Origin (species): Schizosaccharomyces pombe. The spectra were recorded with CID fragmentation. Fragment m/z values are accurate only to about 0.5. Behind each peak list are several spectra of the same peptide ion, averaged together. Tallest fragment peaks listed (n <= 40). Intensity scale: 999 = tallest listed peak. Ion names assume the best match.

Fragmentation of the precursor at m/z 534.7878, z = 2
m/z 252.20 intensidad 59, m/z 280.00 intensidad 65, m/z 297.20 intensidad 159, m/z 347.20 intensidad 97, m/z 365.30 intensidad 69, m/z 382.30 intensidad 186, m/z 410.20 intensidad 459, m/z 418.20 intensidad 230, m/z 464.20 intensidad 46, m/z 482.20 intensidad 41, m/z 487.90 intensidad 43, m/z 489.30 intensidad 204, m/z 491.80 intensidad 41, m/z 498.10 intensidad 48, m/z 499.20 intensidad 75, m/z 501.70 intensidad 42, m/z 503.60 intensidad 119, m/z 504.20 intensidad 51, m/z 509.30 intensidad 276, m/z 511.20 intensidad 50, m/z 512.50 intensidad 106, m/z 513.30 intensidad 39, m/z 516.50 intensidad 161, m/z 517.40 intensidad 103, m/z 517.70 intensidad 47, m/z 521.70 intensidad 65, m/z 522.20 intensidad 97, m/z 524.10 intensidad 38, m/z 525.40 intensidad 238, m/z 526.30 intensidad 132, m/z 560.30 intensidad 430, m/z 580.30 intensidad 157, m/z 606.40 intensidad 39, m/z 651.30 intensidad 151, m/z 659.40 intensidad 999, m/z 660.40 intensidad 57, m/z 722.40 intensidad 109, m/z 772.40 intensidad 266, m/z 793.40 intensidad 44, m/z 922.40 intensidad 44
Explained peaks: 418.20 is y4+, 489.30 is y5+, 560.30 is y6+, 659.40 is y7+, 410.20 is b5+, 509.30 is b6+, 580.30 is b7+, 651.30 is b8+, 922.40 is b11+, 382.30 is a5+, 722.40 is a9+, 660.40 is y7+ isotope
Candidates, best first:
* E(-18.01)AAGVVAAVGDK (very likely, 90%)
Share of listed intensity explained: 58%; Protein: Probable quinone oxidoreductase (zta1, O74489); Protein positions: 64-75; Protein's organism: Schizosaccharomyces pombe; Order taken from the database: E1-V5, V9-D11